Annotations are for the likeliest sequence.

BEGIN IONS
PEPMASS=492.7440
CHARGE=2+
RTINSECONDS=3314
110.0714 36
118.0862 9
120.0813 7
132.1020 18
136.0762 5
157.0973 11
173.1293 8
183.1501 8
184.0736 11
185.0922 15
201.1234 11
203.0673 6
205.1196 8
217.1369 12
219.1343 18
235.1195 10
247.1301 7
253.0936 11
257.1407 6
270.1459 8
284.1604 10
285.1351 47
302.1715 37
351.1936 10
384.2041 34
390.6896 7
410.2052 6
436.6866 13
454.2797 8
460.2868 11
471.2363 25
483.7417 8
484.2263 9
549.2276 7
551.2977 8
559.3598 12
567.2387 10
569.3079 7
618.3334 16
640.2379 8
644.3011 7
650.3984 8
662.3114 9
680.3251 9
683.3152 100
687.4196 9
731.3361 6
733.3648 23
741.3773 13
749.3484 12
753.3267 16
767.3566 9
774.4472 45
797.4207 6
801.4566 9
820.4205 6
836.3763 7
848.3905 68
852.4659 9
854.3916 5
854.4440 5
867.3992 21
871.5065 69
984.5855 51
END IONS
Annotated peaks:
683.3152 → b6
285.1351 → b2
302.1715 → y3
110.0714 → immonium H
384.2041 → b3
471.2363 → b4
867.3992 → b8
284.1604 → y3-H2O
118.0862 → y1
484.2263 → precursor-NH3++
483.7417 → precursor-H2O++
205.1196 → y2
120.0813 → immonium F
390.6896 → b7++
410.2052 → y8-H2O++
257.1407 → a2
Peptide matches:
1. FHVSPDPSV (prob. 0.99)
Formula: C45H65N11O14
Monoisotopic mass: 983.4712 Da
Explained intensity: 36%
Backbone bonds with an ion: 6 of 8
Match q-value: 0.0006
From protein: Disintegrin and metalloproteinase domain-containing protein 8 (ADAM8, P78325)
Residues: 258-266
Observed mass: 983.473 Da
Residues whose order the peaks leave open: F1-H2, P5-D6

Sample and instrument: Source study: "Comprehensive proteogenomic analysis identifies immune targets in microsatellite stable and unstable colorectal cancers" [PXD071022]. The biological source of the sample is Homo sapiens. Sample conditions: material: primary tumor tissue (colon); clinical group: colorectal adenocarcinoma; extract: HLA class I peptides (W6/32 immunoprecipitation). These peptides were analyzed without prior protease digestion. These spectra were measured on Orbitrap Ascend.